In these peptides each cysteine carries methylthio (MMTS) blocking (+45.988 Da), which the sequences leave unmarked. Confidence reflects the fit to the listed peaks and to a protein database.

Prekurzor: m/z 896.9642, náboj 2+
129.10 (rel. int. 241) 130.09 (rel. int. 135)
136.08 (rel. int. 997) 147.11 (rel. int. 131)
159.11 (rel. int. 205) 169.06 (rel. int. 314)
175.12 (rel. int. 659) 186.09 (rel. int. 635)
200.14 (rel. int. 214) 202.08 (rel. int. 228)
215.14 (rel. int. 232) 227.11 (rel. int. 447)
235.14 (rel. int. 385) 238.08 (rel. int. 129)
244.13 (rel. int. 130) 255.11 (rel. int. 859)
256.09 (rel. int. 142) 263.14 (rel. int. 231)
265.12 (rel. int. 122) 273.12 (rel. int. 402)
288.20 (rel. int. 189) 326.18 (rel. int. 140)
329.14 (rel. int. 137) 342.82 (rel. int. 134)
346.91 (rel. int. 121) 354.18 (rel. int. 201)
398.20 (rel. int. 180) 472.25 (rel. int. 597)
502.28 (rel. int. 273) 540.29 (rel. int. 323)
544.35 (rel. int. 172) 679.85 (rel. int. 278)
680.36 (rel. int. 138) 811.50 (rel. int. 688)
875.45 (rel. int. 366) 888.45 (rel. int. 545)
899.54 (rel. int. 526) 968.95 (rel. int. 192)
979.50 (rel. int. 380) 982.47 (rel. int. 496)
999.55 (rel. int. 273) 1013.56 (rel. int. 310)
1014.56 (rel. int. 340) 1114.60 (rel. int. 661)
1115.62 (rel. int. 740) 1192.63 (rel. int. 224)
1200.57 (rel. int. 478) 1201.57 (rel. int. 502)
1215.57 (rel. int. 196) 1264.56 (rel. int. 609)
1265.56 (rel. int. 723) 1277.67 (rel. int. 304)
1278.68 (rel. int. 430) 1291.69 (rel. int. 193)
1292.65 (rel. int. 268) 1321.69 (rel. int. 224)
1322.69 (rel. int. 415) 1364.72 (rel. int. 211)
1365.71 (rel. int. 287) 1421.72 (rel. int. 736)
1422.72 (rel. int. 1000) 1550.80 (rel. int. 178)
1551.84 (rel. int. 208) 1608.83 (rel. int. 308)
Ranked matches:
1. GQSVGSYTDSPGIE[Methyl]IIR, probability 0.85
Molecular formula: C77H125N21O28
Calculated monoisotopic mass: 1791.9003 Da
Mass error: +7.6 ppm
Explained intensity: 45%
Cleavages seen: 11 of 16
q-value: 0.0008
Observed mass: 1791.914 Da
Peak assignments:
136.08 → imm Y
169.06 → b2-17
175.12 → y1
186.09 → b2
244.13 → internal SVG
255.11 → b3-18
256.09 → b3-17
273.12 → b3
288.20 → y2
354.18 → b4-18
544.35 → y4
811.50 → y7
888.45 → parent-17(2+)
1013.56 → y9
1014.56 → y9 M+1
1114.60 → y10
1277.67 → y11
1278.68 → y11 M+1
1364.72 → y12
1365.71 → y12 M+1
1421.72 → y13
1422.72 → y13 M+1

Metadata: The analysed material came from Diaphorina citri. The peptides result from digestion with trypsin. What were the spectra measured on? Q Exactive.